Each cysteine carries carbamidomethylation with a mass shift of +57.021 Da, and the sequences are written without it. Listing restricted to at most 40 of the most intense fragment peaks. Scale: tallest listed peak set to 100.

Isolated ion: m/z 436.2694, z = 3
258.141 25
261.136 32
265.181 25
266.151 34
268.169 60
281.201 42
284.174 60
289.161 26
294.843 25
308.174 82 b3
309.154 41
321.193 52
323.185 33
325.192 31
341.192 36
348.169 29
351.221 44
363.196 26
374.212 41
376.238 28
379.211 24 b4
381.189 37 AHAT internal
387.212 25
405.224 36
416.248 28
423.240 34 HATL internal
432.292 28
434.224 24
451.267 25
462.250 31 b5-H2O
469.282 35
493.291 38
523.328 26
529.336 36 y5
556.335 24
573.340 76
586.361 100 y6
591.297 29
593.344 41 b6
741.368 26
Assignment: VAHATLKGPSVVK - 0.90
Monoisotopic mass: 1305.7769 Da
Precursor error: +7.3 ppm
Explained intensity: 26%
Backbone bonds with an ion: 5 of 12
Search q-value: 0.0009
Source protein: Cytochrome c oxidase subunit 5C (COX5C, Q42841)
Residues the ladder does not order: V1-H3, T5-L6, P9-K13

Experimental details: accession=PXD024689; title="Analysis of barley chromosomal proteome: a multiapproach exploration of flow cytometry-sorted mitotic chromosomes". Source species: Hordeum vulgare. The study characterises the proteome of barley mitotic metaphase chromosomes purified by flow cytometric sorting, testing several nuclease-assisted protein extraction and peptide fractionation protocols. Enrichment of chromosomal proteins was assessed against the original root-tip homogenate and the chromosome-depleted fraction. Formaldehyde-fixed flow-sorted chromosomes were decrosslinked by heat, DNA digested by nuclease, proteins digested with trypsin in-gel or in-solution, peptides fractionated by SCX or reversed-phase microgradient, then nanoLC-MS/MS on a maXis UHR-Q-TOF, top-5 data-dependent CID. Proteins were digested with trypsin. Acquired on maXis.